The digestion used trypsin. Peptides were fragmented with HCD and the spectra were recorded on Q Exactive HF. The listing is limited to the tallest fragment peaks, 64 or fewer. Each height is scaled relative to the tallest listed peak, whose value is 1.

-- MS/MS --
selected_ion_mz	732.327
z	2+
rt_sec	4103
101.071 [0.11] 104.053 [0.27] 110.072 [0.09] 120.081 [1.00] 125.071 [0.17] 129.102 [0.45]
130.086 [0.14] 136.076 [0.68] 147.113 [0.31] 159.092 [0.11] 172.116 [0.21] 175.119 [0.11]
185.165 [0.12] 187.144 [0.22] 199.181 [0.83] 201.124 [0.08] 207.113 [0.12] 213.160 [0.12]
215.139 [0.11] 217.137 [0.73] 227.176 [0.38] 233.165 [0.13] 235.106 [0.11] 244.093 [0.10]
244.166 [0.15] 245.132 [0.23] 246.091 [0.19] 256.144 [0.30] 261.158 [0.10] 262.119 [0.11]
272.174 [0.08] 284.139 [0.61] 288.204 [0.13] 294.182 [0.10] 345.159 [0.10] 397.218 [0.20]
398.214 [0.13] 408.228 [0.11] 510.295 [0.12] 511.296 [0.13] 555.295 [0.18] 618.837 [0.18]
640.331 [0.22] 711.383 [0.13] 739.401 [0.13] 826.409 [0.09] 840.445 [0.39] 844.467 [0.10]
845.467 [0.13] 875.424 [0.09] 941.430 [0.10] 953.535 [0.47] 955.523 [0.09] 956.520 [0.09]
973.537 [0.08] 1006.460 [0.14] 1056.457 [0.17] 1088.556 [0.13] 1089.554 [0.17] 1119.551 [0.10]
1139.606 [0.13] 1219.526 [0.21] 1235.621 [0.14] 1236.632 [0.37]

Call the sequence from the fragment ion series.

For precursor m/z 732.327 and charge 2+: neutral mass 1462.639 Da.

y series, reading in from the C-terminus, initial value water plus a proton (19.018):
y1 147.113: +128.095 = K
y2 294.182: +147.069 = F
y3 408.228: +114.046 = N
y4 555.295: +147.067 = F
y(n) 711.383: +156.088 = possibly R, or G + V (order not shown)
y(n) 826.409: +115.026 = D
y(n) 941.430: +115.021 = D
y(n) 1056.457: +115.027 = D
y(n) 1219.526: +163.069 = Y
What remains between the final y ion and the whole peptide (MH+)? 244.12 = possibly F + P, or L/I + M (order not shown)

So far the sequence reads [244.12 Da]YDDD[156.088 Da]FNFK, with masses in place of the unread parts.

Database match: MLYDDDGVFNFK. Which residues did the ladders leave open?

ML weighs 244.125, for the gap of 244.12.
GV weighs 156.090, for the gap of 156.088.
Calculated mass 1462.644 Da; observed 1462.639 Da.

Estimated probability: 99%
Labelled peaks: F immonium (120.081); a2 (217.137); Y immonium (136.076); y1-H2O (129.102); y1 (147.113); M immonium (104.053); b2 (245.132); y10 (1219.526); y4 (555.295); y9 (1056.457); y1-NH3 (130.086); y6 (711.383); y3 (408.228); y2 (294.182); y8 (941.430); y7 (826.409)